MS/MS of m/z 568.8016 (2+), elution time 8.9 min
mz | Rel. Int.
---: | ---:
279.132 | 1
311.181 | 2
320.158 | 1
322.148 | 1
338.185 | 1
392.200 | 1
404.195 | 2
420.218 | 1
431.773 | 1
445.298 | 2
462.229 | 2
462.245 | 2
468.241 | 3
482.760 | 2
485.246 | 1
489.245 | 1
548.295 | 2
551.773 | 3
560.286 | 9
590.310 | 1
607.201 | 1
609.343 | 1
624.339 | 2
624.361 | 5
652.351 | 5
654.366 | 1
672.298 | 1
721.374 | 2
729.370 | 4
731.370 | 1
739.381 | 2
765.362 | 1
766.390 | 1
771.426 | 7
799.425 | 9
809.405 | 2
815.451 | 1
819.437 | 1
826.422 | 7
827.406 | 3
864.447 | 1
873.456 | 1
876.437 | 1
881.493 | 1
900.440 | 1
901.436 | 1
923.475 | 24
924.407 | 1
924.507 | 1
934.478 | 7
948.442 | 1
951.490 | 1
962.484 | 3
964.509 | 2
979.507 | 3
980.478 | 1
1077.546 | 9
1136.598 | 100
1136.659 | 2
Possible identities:
* (cam)-RPPPFFYR - favoured, 80%
* another sequence or form - outside chance, 20%
Matched peaks: {"b2": 311.181, "y2": 338.185, "y7(2+)": 462.245, "y3": 485.246, "int PPFF": 489.245, "p-NH3(2+)": 560.286, "a5": 624.361, "b5": 652.351, "y5": 729.370, "a6": 771.426, "b6": 799.425, "y6-NH3": 809.405, "y6": 826.422, "y7": 923.475, "b7": 962.484, "p": 1136.598}

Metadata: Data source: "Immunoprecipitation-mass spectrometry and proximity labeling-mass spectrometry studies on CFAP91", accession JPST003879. Sample source (organism): Mus musculus. Sample conditions: method: nanoLC-MS/MS, timsTOF Pro. Digestion of the proteins employed trypsin.